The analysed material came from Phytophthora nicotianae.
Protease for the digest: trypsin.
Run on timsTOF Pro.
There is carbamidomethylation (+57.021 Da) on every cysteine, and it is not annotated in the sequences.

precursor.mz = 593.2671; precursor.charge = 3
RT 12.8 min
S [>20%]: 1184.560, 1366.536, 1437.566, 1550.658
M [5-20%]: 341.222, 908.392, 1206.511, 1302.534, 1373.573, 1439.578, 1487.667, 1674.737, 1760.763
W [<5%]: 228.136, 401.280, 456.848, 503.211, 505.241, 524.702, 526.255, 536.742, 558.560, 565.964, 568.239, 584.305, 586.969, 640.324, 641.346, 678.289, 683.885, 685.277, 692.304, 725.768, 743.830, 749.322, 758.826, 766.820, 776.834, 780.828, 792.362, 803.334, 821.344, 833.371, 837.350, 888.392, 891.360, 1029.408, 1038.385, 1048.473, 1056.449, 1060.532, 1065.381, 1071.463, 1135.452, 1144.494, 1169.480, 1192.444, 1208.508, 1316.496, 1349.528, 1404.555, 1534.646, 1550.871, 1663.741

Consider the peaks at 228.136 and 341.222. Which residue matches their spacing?
Gap: 113.086 | Match: leucine or isoleucine (L/I) | Residue mass: 113.084

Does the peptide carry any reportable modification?
Yes. Modification list: oxidation on M10.

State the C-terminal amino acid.
R, arginine.

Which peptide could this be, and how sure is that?
NLLACASCTM[Oxidation]HGAEAR
Assignment confidence: 0.99

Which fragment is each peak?
228.14 → b2
341.22 → b3
568.24 → y10^2
640.32 → y6
766.82 → b14^2
888.39 → y8
1071.46 → y10-CH4SO
1135.45 → y10
1206.51 → y11
1302.53 → y12-CH4SO
1349.53 → y12-NH3
1366.54 → y12
1373.57 → y13-CH4SO
1437.57 → y13
1550.66 → y14
1663.74 → y15

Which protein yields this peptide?
Succinate dehydrogenase [ubiquinone] flavoprotein subunit, mitochondrial (L917_00156, W2M498), residues 569 to 584 (not unique: other genes encoding it, 1).